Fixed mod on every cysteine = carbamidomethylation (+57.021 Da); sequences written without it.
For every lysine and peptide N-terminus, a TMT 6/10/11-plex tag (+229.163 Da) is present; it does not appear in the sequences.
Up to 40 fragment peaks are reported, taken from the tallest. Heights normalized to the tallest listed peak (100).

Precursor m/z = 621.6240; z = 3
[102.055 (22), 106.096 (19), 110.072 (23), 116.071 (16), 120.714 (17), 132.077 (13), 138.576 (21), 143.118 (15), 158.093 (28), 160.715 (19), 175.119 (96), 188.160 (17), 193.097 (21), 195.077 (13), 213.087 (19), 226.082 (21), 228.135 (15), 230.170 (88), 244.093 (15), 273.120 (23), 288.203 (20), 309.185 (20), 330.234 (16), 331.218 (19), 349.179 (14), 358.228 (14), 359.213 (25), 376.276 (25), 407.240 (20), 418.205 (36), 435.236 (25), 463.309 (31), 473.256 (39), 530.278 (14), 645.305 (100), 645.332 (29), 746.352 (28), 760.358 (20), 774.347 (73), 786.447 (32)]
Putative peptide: QDGDEVETDNLGADR, secure, 99%
Modified residues: only the fixed ones
Molecular formula: C71[13C]4H120N21[15N]O33
Share of listed intensity explained: 59%
Backbone bonds with an ion: 9 of 14
Precursor neutral mass: 1861.850 Da
Peak assignments: 102.055 (Imm-E), 158.093 (y1-NH3), 175.119 (y1), 228.135 (int(NL)), 230.170 (cleaved tag), 244.093 (int(GAD)), 273.120 (y2-NH3), 330.234 (a1), 358.228 (b1), 418.205 (y4), 473.256 (b2), 530.278 (b3), 645.305 (b4), 645.332 (y6), 746.352 (a5), 760.358 (y7), 774.347 (b5)

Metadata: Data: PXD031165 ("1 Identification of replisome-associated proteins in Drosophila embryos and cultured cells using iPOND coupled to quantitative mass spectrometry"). The origin of the sample is Drosophila melanogaster. Conditions of this sample: material: whole embryos; time: 3-5 h after egg laying (post-MZT); extract: iPOND streptavidin pull-down of EdU-labelled nascent chromatin; multiplexed conditions: EdU pulse and thymidine chase replicates. The protease used was trypsin. Which fragmentation method? HCD.